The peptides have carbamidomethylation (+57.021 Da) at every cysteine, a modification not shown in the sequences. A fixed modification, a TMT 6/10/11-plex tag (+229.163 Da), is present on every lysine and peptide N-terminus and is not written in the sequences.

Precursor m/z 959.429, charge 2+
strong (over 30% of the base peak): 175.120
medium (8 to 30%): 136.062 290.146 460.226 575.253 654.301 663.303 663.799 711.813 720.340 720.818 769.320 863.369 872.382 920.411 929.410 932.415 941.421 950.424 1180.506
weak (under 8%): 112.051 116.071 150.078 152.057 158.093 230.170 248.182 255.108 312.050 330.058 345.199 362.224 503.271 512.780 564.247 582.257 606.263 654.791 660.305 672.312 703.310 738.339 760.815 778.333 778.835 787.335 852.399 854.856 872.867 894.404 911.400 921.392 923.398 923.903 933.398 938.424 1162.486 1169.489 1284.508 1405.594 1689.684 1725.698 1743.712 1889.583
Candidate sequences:
1. DDDYRGGGDRYEDR - 98%
PTMs: only the fixed ones
Bond coverage: 8 of 13
Organism: Homo sapiens
Measured neutral mass: 1916.843 Da
Order not shown by the fragments: Y4-R5, G6-D9, Y11-E12
What each peak is:
m/z 158.093: y1-NH3
m/z 175.120: y1
m/z 230.170: cleaved tag
m/z 290.146: y2
m/z 345.199: b1
m/z 460.226: b2
m/z 564.247: y4-H2O
m/z 575.253: b3
m/z 582.257: y4
m/z 660.305: b10-NH3²⁺
m/z 663.303: y11-H2O²⁺
m/z 663.799: y11-NH3²⁺
m/z 672.312: y11²⁺
m/z 720.340: y5-H2O
m/z 720.818: y12-H2O²⁺
m/z 778.333: y13-H2O²⁺
m/z 778.835: y13-NH3²⁺
m/z 787.335: y13²⁺
m/z 863.369: b13-H2O²⁺
m/z 872.382: b13²⁺
m/z 894.404: b5
m/z 950.424: precursor-H2O²⁺
m/z 1162.486: b9-H2O
m/z 1180.506: b9
m/z 1743.712: b13

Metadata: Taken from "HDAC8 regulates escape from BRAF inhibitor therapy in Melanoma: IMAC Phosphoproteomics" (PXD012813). Biological source: Homo sapiens. The study examines how HDAC8 drives adaptation and resistance of melanoma cells to BRAF inhibitor therapy, with phosphoproteomics used to find the signaling pathways HDAC8 regulates. These runs are fractions of one TMT-labelled multiplex of melanoma cell line samples, enriched for phosphoserine and phosphothreonine peptides by IMAC. Conditions of this sample: material: melanoma cell line cells; extract: IMAC phosphoserine/phosphothreonine enrichment (phosphotyrosine IP flow-through); fraction: fraction 06. Tandem mass spectra were obtained on Q Exactive.